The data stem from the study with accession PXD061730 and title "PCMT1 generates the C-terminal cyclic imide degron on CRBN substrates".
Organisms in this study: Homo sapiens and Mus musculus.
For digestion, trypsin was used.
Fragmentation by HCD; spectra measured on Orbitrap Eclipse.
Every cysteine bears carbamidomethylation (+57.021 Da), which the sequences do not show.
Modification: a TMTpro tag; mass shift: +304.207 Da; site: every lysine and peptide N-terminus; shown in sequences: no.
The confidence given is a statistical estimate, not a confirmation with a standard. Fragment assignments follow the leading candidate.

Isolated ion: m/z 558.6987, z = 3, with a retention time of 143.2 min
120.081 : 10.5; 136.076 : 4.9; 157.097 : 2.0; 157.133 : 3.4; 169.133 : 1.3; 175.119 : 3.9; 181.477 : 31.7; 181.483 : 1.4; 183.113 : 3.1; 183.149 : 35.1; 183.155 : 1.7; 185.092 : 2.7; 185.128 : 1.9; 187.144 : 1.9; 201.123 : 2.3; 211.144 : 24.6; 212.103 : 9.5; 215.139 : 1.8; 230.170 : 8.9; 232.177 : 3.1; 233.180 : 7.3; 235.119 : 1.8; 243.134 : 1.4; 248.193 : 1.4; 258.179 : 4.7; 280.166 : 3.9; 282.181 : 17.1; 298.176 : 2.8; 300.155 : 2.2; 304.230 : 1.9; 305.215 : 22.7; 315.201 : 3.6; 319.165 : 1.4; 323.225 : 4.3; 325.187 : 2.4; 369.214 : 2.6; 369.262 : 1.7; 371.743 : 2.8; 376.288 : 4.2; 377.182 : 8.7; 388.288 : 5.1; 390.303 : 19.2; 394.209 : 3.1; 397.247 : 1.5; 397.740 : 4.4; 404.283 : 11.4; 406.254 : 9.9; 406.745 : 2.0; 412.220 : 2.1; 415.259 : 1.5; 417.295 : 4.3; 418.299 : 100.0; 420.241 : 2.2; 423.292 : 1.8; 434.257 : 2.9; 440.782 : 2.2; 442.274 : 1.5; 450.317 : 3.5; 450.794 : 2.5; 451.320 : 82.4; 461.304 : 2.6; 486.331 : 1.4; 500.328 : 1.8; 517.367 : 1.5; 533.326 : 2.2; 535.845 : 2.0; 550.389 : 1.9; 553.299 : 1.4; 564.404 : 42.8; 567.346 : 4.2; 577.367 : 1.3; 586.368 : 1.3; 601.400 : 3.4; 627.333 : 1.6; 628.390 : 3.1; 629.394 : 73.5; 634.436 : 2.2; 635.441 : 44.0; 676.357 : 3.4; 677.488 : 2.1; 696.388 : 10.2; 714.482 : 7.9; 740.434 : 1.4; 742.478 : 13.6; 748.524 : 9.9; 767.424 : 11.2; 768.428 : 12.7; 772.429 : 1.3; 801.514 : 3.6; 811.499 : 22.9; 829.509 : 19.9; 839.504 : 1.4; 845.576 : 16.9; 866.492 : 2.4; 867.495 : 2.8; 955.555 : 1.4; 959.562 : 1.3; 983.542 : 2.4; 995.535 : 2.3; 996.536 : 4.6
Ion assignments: internal SP-28 157.097 | internal LA-28 157.133 | internal LS-18 183.113 | internal PL-28 183.149 | internal SP 185.092 | internal LA 185.128 | internal LS 201.123 | internal PL 211.144 | internal PN 212.103 | internal LSP-18 280.166 | internal PLA 282.181 | internal LSP 298.176 | cleaved tag 305.215 | internal PNL 325.187 | internal SPLA 369.214 | a1 390.303 | internal PNLS 412.220 | b1 418.299 | y5^2+ 423.292 | y1 451.320 | y2 564.404 | a3 601.400 | b3 629.394 | y3 635.441 | a4 714.482 | b4 742.478 | y4 748.524 | a5 801.514 | b5-18 811.499 | b5 829.509 | y5 845.576
Candidate peptides:
1. LPNLSPLAIK: 0.99
Chemical formula: C66[13C]14H138N14[15N]4O19 | Intensity explained: 69% | Bonds covered: 8 of 9 | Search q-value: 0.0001
Probably co-isolated: VYEAVELLK, charge 3, m/z 558.01; its peaks: b2 567.346 | y3 677.488 | b3 696.388 | b4 767.424 | b5 866.492 | b6 995.535